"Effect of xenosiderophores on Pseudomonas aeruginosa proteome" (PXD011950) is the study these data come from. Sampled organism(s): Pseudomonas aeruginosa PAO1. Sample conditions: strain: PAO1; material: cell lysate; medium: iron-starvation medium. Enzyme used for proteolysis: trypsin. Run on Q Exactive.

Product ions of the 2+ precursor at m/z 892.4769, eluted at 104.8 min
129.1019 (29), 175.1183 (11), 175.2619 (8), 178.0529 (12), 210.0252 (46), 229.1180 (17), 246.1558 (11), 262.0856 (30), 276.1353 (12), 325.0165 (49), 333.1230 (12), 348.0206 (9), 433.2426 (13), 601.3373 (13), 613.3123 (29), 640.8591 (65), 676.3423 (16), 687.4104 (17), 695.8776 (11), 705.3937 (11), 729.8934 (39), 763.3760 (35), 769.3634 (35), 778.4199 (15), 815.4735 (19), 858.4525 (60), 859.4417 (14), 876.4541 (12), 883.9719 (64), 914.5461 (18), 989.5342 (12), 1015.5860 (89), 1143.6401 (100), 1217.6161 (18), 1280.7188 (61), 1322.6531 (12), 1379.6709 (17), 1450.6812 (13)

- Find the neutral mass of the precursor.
  Take the m/z, subtract 1.00728, multiply what remains by 2, and you get 1782.939 Da.

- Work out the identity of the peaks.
  y1+ 175.12, y2+ 246.16, y7+ 687.41, y8+ 815.47, y9+ 914.55, y10+ 1015.59, y11+ 1143.64, y12+ 1280.72, y12++ 640.86, y14++ 778.42, b2+ 229.12, b6+ 769.36, y13-H2O++ 695.88, b12-NH3++ 676.34, precursor-NH3++ 883.97, internal FQ 276.14

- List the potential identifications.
  DLFQHQTVQSLAAVAR (prob. 99%)

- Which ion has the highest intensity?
  The ion y11+ accounts for m/z 1143.6401: the last 11 residues (QTVQSLAAVAR), charge 1+.

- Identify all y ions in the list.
  y1, y2, y7, y8, y9, y10, y11, y12 and y14.